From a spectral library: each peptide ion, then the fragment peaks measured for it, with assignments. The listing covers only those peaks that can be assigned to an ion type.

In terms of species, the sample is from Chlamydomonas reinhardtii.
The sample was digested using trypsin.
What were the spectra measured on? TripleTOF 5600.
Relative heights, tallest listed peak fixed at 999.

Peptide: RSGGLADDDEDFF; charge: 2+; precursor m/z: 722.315
* "1131.465","999" b11
* "1016.418","220" b10
* "887.386","669" b9
* "772.346","220" b8
* "657.334","330" b7
* "542.302","330" b6
* "471.266","220" b5
* "358.184","110" b4
* "313.157","220" y2
Estimated confidence: 99%